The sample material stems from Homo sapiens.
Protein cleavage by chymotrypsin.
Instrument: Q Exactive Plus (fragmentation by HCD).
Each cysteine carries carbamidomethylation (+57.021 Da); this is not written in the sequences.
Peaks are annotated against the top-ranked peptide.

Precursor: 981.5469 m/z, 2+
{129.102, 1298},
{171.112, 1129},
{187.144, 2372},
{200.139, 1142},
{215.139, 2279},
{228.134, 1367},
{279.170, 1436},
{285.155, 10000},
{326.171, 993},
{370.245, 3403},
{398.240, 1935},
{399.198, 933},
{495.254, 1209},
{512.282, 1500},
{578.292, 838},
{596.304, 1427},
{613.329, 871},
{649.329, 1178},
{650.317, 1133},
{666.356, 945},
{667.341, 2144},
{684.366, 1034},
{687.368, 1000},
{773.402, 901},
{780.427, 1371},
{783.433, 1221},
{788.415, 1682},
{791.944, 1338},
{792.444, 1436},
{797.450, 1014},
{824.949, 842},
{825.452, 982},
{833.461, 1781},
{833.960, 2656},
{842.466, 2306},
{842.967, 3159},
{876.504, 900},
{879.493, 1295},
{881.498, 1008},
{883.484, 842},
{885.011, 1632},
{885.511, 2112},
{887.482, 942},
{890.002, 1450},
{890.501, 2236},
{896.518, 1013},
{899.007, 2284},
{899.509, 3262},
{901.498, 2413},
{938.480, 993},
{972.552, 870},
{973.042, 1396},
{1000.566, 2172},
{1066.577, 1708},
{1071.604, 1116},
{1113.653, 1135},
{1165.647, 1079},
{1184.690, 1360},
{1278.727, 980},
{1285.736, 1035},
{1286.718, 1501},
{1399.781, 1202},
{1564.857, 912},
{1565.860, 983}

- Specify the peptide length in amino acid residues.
  Length: 18 residues.

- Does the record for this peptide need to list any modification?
  No, none.

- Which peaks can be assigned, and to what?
  285.155 -> b3, 370.245 -> a4, 899.509 -> b17^2 13C, 842.967 -> b16^2 13C, 833.960 -> b16-17^2, 187.144 -> int(TI-28), 842.466 -> b16^2, 899.007 -> b17^2, 215.139 -> int(TI), 890.501 -> b17-17^2, 667.341 -> b7-17, 398.240 -> b4, 833.461 -> b16-18^2, 1066.577 -> y9, 512.282 -> b5, 890.002 -> b17-18^2, 279.170 -> y2, 792.444 -> b15^2 13C, 596.304 -> b6-17, 973.042 -> precursor-17^2, 780.427 -> b8-17, 228.134 -> int(NL), 791.944 -> b15^2, 879.493 -> b9-17, 783.433 -> b15-17^2, 495.254 -> b5-17, 200.139 -> int(NL-28), 171.112 -> b2, 1165.647 -> y10, 684.366 -> b7, 797.450 -> b8, 896.518 -> b9, 938.480 -> y8, 1565.860 -> b15-17, 1278.727 -> y11, 666.356 -> b7-18, 887.482 -> y16-18^2, 399.198 -> int(GNLN), 1564.857 -> y14, 613.329 -> b6

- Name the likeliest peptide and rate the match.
  IGNLNTALVKKSDVETIF (firm, 99%)